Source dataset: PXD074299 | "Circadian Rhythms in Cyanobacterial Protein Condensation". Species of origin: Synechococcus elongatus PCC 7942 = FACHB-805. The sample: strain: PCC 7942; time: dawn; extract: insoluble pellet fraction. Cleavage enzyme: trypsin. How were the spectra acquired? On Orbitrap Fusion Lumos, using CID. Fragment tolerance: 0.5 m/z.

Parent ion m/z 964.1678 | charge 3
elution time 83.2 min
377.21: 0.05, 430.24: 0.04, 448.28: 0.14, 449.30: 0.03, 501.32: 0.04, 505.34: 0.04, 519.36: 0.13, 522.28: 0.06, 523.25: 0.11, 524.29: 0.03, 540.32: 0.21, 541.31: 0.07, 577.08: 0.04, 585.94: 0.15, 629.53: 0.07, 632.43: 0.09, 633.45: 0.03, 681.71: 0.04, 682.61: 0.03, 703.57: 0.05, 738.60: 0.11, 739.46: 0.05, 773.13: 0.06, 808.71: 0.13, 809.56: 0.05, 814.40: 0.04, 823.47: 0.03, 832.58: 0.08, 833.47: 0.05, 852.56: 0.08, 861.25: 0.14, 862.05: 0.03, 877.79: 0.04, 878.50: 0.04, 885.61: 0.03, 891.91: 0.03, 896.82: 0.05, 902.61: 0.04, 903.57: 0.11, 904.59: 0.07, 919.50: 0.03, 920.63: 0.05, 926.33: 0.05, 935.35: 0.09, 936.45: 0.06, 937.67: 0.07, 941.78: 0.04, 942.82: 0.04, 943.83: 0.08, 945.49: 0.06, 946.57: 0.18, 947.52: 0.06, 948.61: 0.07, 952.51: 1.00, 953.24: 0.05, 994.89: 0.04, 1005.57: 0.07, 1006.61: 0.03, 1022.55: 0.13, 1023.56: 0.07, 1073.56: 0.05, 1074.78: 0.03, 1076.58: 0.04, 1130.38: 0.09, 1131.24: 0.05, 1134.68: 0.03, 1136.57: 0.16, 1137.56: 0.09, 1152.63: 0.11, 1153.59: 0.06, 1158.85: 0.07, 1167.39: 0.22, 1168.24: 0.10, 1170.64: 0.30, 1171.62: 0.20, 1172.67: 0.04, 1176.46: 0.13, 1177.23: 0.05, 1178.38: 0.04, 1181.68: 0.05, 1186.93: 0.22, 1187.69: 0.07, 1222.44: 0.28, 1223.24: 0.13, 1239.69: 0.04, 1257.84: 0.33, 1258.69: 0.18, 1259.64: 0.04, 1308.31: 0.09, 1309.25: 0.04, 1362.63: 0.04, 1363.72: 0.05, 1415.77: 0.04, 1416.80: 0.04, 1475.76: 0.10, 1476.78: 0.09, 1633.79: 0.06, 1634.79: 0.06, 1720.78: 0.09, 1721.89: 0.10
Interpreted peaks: 377.21 [y3 +TTR], 448.28 [y4 +A], 519.36 [y5 +A], 632.43 [y6 +L], 703.57 [y7 +A], 832.58 [y8 +E], 903.57 [y9 +A], 1073.56 [y11 +GL], 1170.64 [y12 +P], 585.94 [y12²⁺], 1415.77 [y15 +SAS], 935.35 [y19²⁺], 1176.46 [y24²⁺], 540.32 [b6], 1022.55 [b11], 1136.57 [b12 +N], 1362.63 [b14 +PE], 1475.76 [b15 +I], 738.60 [b15²⁺], 1633.79 [b17 +SA], 1720.78 [b18 +S], 861.25 [b18²⁺], 1130.38 [b24²⁺], 1186.93 [b25²⁺ +L], 1222.44 [b26²⁺ +A], 1308.31 [b28²⁺ +AT], 430.24 [y4-H2O], 501.32 [y5-H2O], 1152.63 [y12-H2O], 1239.69 [y13-H2O], 522.28 [b6-H2O], 523.25 [b6-NH3], 1005.57 [b11-NH3], 808.71 [b17-H2O²⁺], 1257.84 [b27²⁺ or y13], 449.30 [y4 iso1], 524.29 [b6-NH3 iso1], 541.31 [b6 iso1], 633.45 [y6 iso1], 833.47 [y8 iso1], 904.59 [y9 iso1], 1006.61 [b11-NH3 iso1], 1023.56 [b11 iso1], 1137.56 [b12 iso1], 1153.59 [y12-H2O iso1], 1171.62 [y12 iso1], 1363.72 [b14 iso1], 1416.80 [y15 iso1], 1476.78 [b15 iso1], 1634.79 [b17 iso1], 1721.89 [b18 iso1]
Candidate peptides:
  NAGPSLPNTGINPEISASPGLAEALAATTR (near certain, 99%)
Modified residues: none
Calculated mass: 2889.4832 Da
Precursor error: -0.6 ppm
Backbone bonds with an ion: 16 of 29
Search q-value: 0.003
Source protein: Ribonuclease, Rne/Rng family (Synpcc7942_0878, Q31PW1)
Residues: 560-589
Order not shown by the fragments: N1-L6, P7-I11, P13-E14, S16-A17, G20-L21, T29-R30